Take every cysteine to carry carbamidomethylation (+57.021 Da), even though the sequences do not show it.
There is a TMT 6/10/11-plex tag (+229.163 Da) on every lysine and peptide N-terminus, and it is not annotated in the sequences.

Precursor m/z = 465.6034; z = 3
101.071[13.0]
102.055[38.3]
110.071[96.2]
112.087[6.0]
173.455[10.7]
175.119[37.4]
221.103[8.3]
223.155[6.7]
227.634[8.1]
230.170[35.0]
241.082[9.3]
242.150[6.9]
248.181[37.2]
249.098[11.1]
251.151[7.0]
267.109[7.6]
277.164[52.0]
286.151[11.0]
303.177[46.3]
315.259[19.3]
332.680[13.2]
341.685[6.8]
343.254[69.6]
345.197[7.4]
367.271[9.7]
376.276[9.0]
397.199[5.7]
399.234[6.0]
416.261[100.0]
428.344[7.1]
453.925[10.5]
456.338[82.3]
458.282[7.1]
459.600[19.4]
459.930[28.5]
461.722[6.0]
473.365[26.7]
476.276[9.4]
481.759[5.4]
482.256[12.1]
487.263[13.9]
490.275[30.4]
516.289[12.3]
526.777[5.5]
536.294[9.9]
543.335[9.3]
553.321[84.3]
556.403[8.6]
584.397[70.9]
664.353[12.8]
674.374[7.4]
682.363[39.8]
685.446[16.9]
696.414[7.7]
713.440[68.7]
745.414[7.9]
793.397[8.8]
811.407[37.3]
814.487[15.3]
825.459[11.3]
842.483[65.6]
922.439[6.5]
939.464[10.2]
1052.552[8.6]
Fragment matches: 101.07 -> imm Q, 102.06 -> imm E, 110.07 -> imm H, 112.09 -> imm R-NH3, 175.12 -> y1, 223.16 -> HL-CO internal, 230.17 -> tag ion, 242.15 -> LQ internal, 249.10 -> EH-H2O internal, 251.15 -> HL internal, 267.11 -> EH internal, 277.16 -> y4^2+, 286.15 -> y2-NH3, 303.18 -> y2, 315.26 -> a1, 332.68 -> y5-H2O^2+, 341.69 -> y5^2+, 343.25 -> b1, 397.20 -> y6-H2O^2+, 399.23 -> y3-NH3, 416.26 -> y3, 428.34 -> a2, 456.34 -> b2, 459.60 -> parent-H2O^3+, 459.93 -> parent-NH3^3+, 461.72 -> y7-NH3^2+, 481.76 -> b6-NH3^2+, 490.28 -> b6^2+, 526.78 -> y8^2+, 536.29 -> y4-NH3, 553.32 -> y4, 556.40 -> a3, 584.40 -> b3, 664.35 -> y5-H2O, 682.36 -> y5, 685.45 -> a4, 696.41 -> b4-NH3, 713.44 -> b4, 793.40 -> y6-H2O, 811.41 -> y6, 814.49 -> a5, 825.46 -> b5-NH3, 842.48 -> b5, 922.44 -> y7-NH3, 939.46 -> y7, 1052.55 -> y8
Interpretation: ILQEEHLQR [99%]
PTMs: only the fixed ones
Theoretical neutral mass: 1393.7881 Da
Precursor error: +0.2 ppm
Explained intensity: 85%
Bond coverage: 8 of 8
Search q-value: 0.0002
From protein: Cilia- and flagella-associated protein 100 (CFAP100, Q494V2)
Observed mass: 1393.788 Da
Residues whose order the peaks leave open: none
Likely co-fragmented peptide: EALMAHGLGNR, 3+, precursor 466.59. Ions: 516.29 -> y5, 543.34 -> b3, 674.37 -> b4, 745.41 -> b5

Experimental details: The material is from Homo sapiens. The sample: material: sperm from semen; clinical group: normal. Digestion: trypsin. Which instrument and fragmentation? Orbitrap Fusion and HCD.